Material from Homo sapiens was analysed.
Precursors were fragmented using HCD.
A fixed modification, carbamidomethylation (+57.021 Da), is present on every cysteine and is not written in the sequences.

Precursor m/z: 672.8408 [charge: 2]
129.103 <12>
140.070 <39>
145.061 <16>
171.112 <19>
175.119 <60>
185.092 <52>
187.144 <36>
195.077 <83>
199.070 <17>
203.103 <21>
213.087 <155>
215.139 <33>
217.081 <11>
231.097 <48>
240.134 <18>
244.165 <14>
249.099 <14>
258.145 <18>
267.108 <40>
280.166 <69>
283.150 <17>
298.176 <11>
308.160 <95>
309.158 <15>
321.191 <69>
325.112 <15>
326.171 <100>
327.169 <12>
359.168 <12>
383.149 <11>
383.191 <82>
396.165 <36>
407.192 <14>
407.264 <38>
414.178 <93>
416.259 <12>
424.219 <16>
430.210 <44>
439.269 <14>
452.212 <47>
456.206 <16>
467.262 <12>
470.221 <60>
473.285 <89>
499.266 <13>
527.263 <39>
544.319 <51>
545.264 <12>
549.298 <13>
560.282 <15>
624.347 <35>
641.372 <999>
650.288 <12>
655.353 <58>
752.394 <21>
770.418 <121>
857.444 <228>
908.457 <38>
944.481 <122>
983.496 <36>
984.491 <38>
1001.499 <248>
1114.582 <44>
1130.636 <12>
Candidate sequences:
1) ETLGSSEPAGGALR [high]
Modifications: none | Chemical formula: C55H93N17O22 | Share of listed intensity explained: 73% | Bond coverage: 10 of 13 | From protein: Seipin (BSCL2, Q96G97) | Location: 377-390 | Measured neutral mass: 1343.667 Da | Order taken from the database: E1-T2, G11-L13
Explained peaks:
129.103 <12> (n/a)
140.070 <39> (n/a)
145.061 <16> (GS internal)
171.112 <19> (LG internal)
175.119 <60> (y1)
185.092 <52> (n/a)
187.144 <36> (TL-CO internal)
195.077 <83> (n/a)
199.070 <17> (SE-H2O internal)
203.103 <21> (a2)
213.087 <155> (b2-H2O)
215.139 <33> (TL internal)
217.081 <11> (SE internal)
231.097 <48> (b2)
240.134 <18> (LGS-H2O internal)
244.165 <14> (n/a)
249.099 <14> (n/a)
258.145 <18> (LGS internal)
267.108 <40> (n/a)
280.166 <69> (n/a)
283.150 <17> (n/a)
298.176 <11> (n/a)
308.160 <95> (n/a)
309.158 <15> (n/a)
321.191 <69> (y7^2+)
325.112 <15> (n/a)
326.171 <100> (b3-H2O)
327.169 <12> (n/a)
359.168 <12> (n/a)
383.149 <11> (n/a)
383.191 <82> (b4-H2O)
396.165 <36> (n/a)
407.192 <14> (n/a)
407.264 <38> (n/a)
414.178 <93> (n/a)
416.259 <12> (y4)
424.219 <16> (n/a)
430.210 <44> (n/a)
439.269 <14> (n/a)
452.212 <47> (n/a)
456.206 <16> (n/a)
467.262 <12> (PAGGAL internal)
470.221 <60> (b5-H2O)
473.285 <89> (y5)
499.266 <13> (n/a)
527.263 <39> (n/a)
544.319 <51> (y6)
545.264 <12> (n/a)
549.298 <13> (n/a)
560.282 <15> (n/a)
624.347 <35> (y7-NH3)
641.372 <999> (y7)
650.288 <12> (n/a)
655.353 <58> (n/a)
752.394 <21> (y8-H2O)
770.418 <121> (y8)
857.444 <228> (y9)
908.457 <38> (n/a)
944.481 <122> (y10)
983.496 <36> (y11-H2O)
984.491 <38> (y11-H2O M+1)
1001.499 <248> (y11)
1114.582 <44> (y12)
1130.636 <12> (n/a)